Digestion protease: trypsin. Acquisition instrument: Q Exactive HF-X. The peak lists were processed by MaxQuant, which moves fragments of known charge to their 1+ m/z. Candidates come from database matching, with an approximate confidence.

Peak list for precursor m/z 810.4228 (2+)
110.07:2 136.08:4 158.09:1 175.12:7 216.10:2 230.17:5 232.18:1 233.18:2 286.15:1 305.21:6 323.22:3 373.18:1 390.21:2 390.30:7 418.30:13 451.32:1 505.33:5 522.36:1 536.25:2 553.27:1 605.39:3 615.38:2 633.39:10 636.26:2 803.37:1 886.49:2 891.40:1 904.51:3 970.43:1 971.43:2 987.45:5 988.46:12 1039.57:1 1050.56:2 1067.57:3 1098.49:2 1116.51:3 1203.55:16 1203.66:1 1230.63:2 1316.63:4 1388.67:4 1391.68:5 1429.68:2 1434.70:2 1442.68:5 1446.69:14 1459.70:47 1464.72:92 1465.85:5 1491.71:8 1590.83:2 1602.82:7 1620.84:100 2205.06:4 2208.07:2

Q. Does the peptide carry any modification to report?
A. Yes, the peptide has a TMTpro tag on the N-terminus.

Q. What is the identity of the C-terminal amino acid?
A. R, arginine.

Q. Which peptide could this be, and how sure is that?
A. (tmtpro)-LSQPSSYYSQR
Match confidence: very strong, 99%
Other possibilities: none

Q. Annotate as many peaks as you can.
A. 418.30 -> b1; 633.39 -> b3; 175.12 -> y1; 390.30 -> a1; 305.21 -> cleaved tag; 505.33 -> b2; 987.45 -> y8; 136.08 -> imm. Y; 904.51 -> b6; 605.39 -> a3; 1067.57 -> b7; 1230.63 -> b8; 886.49 -> b6-H2O; 615.38 -> b3-H2O; 1098.49 -> y9-NH3; 536.25 -> y4-NH3; 390.21 -> y3; 286.15 -> y2-NH3; 970.43 -> y8-NH3; 1039.57 -> a7; 373.18 -> y3-NH3; 803.37 -> y6; 553.27 -> y4; 158.09 -> y1-NH3

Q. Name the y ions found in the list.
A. y1, y3, y4, y6 and y8.

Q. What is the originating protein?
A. Paraplegin (SPG7, A0A9F2R0X7), residues 433 to 443.

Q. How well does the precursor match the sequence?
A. With a calculated m/z of 810.4211, the error comes to +2.1 ppm.

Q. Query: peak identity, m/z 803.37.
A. m/z 803.37 corresponds to y6, i.e. the last 6 residues (SYYSQR), charge 1+.